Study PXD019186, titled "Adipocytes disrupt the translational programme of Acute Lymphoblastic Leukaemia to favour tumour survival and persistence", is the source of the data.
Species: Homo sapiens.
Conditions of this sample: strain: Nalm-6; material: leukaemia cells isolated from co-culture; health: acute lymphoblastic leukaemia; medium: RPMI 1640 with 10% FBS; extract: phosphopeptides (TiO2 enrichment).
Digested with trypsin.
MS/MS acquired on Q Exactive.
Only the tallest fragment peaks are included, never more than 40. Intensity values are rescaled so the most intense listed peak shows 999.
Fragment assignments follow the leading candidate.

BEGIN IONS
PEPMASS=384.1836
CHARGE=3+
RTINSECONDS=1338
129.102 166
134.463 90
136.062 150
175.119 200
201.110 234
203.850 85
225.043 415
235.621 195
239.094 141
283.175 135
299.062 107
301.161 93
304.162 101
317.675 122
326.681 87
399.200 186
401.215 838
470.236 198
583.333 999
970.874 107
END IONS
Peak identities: 175.12: y1 +R | 304.16: y2 +E | 401.22: y3 +P | 201.11: y3^2 | 301.16: b3 +GSR | 583.33: b6 +PGK | 470.24: y4-H3PO4 | 235.62: y4-H3PO4^2 | 326.68: b7-H3PO4^2 | 283.18: internal PGK
Best match: GSRPGKS[Phospho]PER
Conf.: high
Elemental formula: C43H76N17O18P
Backbone bonds with an ion: 5 of 9
Source protein: Nuclear receptor corepressor 1 (NCOR1, O75376)
Measured neutral mass: 1149.529 Da